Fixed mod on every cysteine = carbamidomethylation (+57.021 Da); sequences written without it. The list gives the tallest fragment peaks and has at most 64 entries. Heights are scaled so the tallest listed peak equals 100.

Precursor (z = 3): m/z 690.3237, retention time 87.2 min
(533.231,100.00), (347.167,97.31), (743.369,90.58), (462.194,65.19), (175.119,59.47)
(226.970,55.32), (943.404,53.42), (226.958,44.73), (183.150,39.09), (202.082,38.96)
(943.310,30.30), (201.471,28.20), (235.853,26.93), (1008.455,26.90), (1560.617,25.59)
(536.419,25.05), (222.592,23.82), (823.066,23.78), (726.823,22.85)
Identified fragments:
175.119  y1
347.167  y3
462.194  y4
533.231  y5
743.369  y7
202.082  b2
Putative IDs:
1. SNGPENWHKEFPIAN(+0.98)GDR - 0.90
PTMs: deamidation on N15; Molecular formula: C90H129N27O30; Error: +4.5 ppm; Protein match: Carbonic anhydrase 2 (Ca2, P27139); Residues: 10-27; Observed mass: 2067.949 Da; Order taken from the database: S1-N2, G3-F11, P12-I13, G16-D17

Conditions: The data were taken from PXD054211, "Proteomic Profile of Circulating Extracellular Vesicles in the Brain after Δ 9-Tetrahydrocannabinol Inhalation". Material from Rattus norvegicus was analysed. Sample details: strain: Wistar; material: cerebrospinal fluid extracellular vesicles; extract: size-exclusion EV isolation, RIPA lysis, tryptic digest. The sample was digested using trypsin. Tandem mass spectra were obtained on Q Exactive HF-X.